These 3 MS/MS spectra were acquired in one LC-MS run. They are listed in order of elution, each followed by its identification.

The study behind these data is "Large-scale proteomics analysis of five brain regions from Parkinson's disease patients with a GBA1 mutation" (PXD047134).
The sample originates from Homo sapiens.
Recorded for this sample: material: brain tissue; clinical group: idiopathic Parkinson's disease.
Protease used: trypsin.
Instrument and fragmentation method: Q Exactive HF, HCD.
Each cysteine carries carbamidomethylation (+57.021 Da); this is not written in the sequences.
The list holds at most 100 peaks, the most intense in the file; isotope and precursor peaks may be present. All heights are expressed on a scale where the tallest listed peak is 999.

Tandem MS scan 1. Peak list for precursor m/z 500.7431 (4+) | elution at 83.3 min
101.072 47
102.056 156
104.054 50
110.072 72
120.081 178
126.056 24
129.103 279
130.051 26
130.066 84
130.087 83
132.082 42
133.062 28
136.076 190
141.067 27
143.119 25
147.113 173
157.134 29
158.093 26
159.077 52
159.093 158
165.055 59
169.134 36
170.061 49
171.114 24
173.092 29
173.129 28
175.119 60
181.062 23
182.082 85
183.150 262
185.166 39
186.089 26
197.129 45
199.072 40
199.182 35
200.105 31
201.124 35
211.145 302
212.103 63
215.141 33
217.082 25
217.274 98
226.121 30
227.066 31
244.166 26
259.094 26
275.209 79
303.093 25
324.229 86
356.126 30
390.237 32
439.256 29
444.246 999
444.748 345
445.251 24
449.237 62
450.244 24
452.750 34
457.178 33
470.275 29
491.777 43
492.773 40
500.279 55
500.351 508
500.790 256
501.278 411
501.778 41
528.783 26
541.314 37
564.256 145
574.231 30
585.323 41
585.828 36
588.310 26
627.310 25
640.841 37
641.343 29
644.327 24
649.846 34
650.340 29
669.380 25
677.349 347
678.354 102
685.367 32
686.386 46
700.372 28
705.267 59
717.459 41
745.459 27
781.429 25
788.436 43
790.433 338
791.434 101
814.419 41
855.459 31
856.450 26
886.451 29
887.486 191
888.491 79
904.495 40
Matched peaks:
  147.113 y1
  275.209 y2
  390.237 y3
  700.372 y5
  814.419 y6
  528.783 y8^2
  585.323 y9^2
  649.846 y10^2
  685.367 y11^2
  129.103 y1-H2O
  130.087 y1-NH3
  640.841 y10-H2O^2
  102.056 immonium E
  120.081 immonium F
  136.076 immonium Y
  159.093 immonium W
  585.828 y9^2 M+1
  641.343 y10-H2O^2 M+1
Shortlist:
1. WGEEEAELNKNFYDKK (confidence 99%)
Error: +5.5 ppm
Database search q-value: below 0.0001
Protein match: Cysteine--tRNA ligase, cytoplasmic (CARS1, P49589)
Likely co-fragmented peptide: LPLLDTNSK [z=2] - b2 211.145, b3 324.229, y4 449.237, y6 677.349, y7 790.433, y8 887.486

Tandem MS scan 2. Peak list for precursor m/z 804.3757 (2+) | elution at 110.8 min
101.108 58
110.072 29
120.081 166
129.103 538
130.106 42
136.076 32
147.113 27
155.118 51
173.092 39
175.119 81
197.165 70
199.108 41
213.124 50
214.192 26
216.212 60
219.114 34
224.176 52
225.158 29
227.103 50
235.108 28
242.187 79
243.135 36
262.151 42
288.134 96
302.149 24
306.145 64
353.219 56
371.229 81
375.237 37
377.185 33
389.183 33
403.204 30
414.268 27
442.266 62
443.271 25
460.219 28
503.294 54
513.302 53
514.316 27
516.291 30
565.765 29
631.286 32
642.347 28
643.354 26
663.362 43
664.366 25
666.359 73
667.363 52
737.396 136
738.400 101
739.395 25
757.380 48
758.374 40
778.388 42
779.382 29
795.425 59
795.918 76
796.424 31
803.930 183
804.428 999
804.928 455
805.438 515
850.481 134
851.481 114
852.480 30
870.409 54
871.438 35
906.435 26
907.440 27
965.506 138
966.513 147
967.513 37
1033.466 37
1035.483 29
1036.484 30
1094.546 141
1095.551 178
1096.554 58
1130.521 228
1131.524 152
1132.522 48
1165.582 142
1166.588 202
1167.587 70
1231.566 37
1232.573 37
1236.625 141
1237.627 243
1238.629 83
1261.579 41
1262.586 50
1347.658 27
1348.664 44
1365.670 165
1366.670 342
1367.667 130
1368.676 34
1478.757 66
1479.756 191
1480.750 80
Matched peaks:
  147.113 y1
  870.409 y8
  1033.466 y9
  1130.521 y10
  565.765 y10^2
  1231.566 y11
  306.145 b3
  377.185 b4
  129.103 y1-H2O
  288.134 b3-H2O
  460.219 b5-H2O
  101.108 immonium K
  120.081 immonium F
  136.076 immonium Y
  130.106 y1-H2O M+1
  1131.524 y10 M+1
  1132.522 y10 M+2
  1232.573 y11 M+1
Shortlist:
1. ASFATPYGYAMETAK (confidence 90%)
Error: +1.9 ppm
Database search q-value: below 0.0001
Protein match: Probable bifunctional dTTP/UTP pyrophosphatase/methyltransferase protein (ASMTL, O95671)
Likely co-fragmented peptide: KLEAAEDIAYQLSR [z=2] - y1 175.119, b2 242.187, y2 262.151, b3 371.229, y3 375.237, b4 442.266, y4 503.294, b5 513.302, b6 642.347, y5 666.359, y6 737.396, y7 850.481, y8 965.506, y9 1094.546, y10 1165.582, y11 1236.625, y12 1365.670, y13 1478.757

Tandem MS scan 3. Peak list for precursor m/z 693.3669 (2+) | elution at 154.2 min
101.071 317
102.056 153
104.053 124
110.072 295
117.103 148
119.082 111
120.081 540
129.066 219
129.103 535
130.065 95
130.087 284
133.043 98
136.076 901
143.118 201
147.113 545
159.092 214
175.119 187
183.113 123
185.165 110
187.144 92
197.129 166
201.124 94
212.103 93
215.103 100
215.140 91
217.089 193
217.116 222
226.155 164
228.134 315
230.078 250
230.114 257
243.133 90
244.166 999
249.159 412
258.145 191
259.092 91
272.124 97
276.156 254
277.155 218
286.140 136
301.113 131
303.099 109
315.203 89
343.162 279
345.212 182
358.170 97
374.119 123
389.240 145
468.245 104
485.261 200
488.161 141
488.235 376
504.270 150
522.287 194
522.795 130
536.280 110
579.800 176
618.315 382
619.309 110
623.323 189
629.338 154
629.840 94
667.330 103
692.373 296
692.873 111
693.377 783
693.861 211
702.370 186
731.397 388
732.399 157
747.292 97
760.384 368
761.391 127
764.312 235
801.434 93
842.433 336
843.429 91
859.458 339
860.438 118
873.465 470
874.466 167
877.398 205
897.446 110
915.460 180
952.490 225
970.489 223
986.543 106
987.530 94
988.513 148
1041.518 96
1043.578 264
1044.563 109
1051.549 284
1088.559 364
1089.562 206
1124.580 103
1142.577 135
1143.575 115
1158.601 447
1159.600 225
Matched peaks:
  147.113 y1
  244.166 y2
  345.212 y3
  623.323 y5
  760.384 y6
  873.465 y7
  986.543 y8
  1043.578 y9
  522.287 y9^2
  1158.601 y10
  579.800 y10^2
  629.338 y11^2
  129.066 b2
  228.134 b3
  343.162 b4
  1041.518 b10
  1142.577 b11
  129.103 y1-H2O
  130.087 y1-NH3
  226.155 y2-H2O
  485.261 y8-NH3^2
  101.071 a2
  272.124 int(VDG)
  286.140 int(AVD)
  104.053 immonium M
  110.072 immonium H
  120.081 immonium F
  629.840 y11^2 M+1
  761.391 y6 M+1
  874.466 y7 M+1
  1143.575 b11 M+1
  1159.600 y10 M+1
Shortlist:
1. GAVDGILHMFTPK (confidence 99%)
Error: +1.4 ppm
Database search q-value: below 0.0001
Protein match: Sodium-dependent neutral amino acid transporter SLC6A17 (SLC6A17, Q9H1V8)
Likely co-fragmented peptide: YLNDEELITQQLNDLEK [z=3] - y2 276.156, b2 277.155, y3 389.240, y4 504.270, y5 618.315, y6 731.397, b6 764.312, y7 859.458, b7 877.398, y9 1088.559